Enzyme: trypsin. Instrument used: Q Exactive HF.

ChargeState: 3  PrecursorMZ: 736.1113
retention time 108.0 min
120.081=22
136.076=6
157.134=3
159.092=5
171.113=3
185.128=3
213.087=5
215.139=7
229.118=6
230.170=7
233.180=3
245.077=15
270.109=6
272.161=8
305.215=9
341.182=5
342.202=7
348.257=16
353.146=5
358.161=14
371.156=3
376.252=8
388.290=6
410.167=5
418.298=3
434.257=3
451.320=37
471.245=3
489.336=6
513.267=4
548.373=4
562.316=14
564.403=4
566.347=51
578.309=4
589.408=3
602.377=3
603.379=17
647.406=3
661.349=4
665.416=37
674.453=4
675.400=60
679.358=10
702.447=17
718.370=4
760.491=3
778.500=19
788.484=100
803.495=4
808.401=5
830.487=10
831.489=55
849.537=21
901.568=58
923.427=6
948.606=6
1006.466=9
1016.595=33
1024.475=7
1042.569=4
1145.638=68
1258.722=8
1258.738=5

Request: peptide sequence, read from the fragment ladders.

Converting the precursor at m/z 736.1113 (3+) to neutral mass gives 2205.312 Da.

y series read C-terminus first; origin at water plus a proton (19.018):
y1 451.320: +432.302 = K(+304.21)
y2 566.347: +115.027 = D
y3 665.416: +99.069 = V
y4 778.500: +113.084 = L/I
y5 849.537: +71.037 = A
y6 948.606: +99.069 = V
Subtract the last y ion from the whole peptide (MH+): 1257.71 = residues not identified by this step

b ladder, starting at 1.007 for a proton, read from the N-terminus:
b1 434.257: +433.250 = E with the terminal +304.21
b2 562.316: +128.059 = Q
b3 675.400: +113.084 = L/I
b4 788.484: +113.084 = L/I
b5 901.568: +113.084 = L/I
b6 1016.595: +115.027 = D
b7 1145.638: +129.043 = E
b8 1258.722: +113.084 = L/I

For the matched peptide, (tmtpro)-EQLLLDELVALVDK(tmtpro), the calculated mass is 2205.312 Da. Note that the steps do not separate L from I.

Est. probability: 99%
Assignments:
AL-CO internal 157.13
VA internal 171.11
AL internal 185.13
LD internal 229.12
DE internal 245.08
whole tag 305.22
LLD internal 342.20
LDE internal 358.16
b1 434.26
y1 451.32
LLDE internal 471.25
b2 562.32
y2 566.35
a3 647.41
y3 665.42
b3 675.40
y4-H2O 760.49
y4 778.50
b4 788.48
y5 849.54
b5 901.57
y6 948.61
b6 1016.60
b7 1145.64
b8 1258.72